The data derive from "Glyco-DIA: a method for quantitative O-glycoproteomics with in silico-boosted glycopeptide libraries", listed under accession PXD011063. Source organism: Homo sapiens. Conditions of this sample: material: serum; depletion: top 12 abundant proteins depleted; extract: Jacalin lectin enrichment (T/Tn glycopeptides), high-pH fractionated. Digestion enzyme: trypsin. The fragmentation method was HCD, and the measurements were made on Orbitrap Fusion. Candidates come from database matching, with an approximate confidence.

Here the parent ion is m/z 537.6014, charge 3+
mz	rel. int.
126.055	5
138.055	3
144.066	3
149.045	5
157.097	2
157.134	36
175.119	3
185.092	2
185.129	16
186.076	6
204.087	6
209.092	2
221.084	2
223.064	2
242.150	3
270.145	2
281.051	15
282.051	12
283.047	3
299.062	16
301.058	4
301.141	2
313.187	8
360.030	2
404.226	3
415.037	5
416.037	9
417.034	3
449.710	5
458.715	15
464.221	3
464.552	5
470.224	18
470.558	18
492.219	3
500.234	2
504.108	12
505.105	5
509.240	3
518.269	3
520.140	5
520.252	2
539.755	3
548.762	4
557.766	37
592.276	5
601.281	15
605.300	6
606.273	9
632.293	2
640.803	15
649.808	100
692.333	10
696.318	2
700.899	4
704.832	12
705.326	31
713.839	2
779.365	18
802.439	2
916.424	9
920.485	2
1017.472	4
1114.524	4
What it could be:
- ALQPSPTHSSSNTQR - confident, 99%
PTMs: none
Precursor error: +0.9 ppm
Matched intensity: 65%
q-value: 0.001
Organism: Homo sapiens
Observed mass: 1609.782 Da
Specificity: one end was not made by the enzyme
Assignments: 649.81 is y12^2, 557.77 is y10^2, 157.13 is a2, 705.33 is y13-NH3^2, 779.37 is y7, 185.13 is b2, 458.72 is y8^2, 601.28 is y11^2, 640.80 is y12-H2O^2, 704.83 is y13-H2O^2, 692.33 is y6, 916.42 is y8, 313.19 is b3, 605.30 is y5, 592.28 is y11-H2O^2, 449.71 is y8-H2O^2, 548.76 is y10-H2O^2, 1114.52 is y10, 1017.47 is y9, 509.24 is y9^2, 404.23 is y3, 242.15 is internal-LQ, 175.12 is y1, 518.27 is y4, 157.10 is internal-PS-CO, 520.25 is internal-PSPTH, 185.09 is internal-PS, 713.84 is y13^2, 500.23 is y9-H2O^2